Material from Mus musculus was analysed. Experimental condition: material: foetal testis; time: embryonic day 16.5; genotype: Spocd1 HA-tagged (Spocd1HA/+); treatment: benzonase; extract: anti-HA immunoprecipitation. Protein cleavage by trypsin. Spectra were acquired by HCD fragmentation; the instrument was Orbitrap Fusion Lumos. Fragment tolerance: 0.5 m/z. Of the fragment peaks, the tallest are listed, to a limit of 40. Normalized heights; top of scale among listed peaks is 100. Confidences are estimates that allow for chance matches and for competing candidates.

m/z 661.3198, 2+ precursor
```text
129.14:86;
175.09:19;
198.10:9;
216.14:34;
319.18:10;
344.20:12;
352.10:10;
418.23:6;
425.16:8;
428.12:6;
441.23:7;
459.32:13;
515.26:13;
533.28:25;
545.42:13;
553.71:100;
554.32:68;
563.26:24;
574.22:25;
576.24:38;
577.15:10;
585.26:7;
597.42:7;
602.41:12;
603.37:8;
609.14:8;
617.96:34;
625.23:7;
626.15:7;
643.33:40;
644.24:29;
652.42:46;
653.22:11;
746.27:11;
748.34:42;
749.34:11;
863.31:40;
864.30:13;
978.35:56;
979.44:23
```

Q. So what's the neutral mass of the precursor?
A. Subtract 1.00728 from the m/z and multiply the result by 2: 1320.625 Da.

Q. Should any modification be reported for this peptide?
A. No reportable modification.

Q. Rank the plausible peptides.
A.
  SKKDDGDSAVGSR (confidence 0.99)

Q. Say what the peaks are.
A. 175.09 y1, 198.10 b2-H2O, 216.14 b2, 319.18 y3, 344.20 b3, 418.23 y4, 441.23 b4-H2O, 459.32 b4, 553.71 y11++, 574.22 b5, 576.24 y6, 577.15 y6 iso1, 617.96 y12++, 652.42 precursor-H2O++, 746.27 b7, 748.34 y8, 749.34 y8 iso1, 863.31 y9, 864.30 y9 iso1, 978.35 y10, 979.44 y10 iso1

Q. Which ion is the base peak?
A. m/z: 553.71 | Ion: y11++ | Description: the last 11 residues (KDDGDSAVGSR), charge 2+

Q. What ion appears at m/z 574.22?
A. At m/z 574.22: b5, corresponding to the first 5 residues (SKKDD), charge 1+.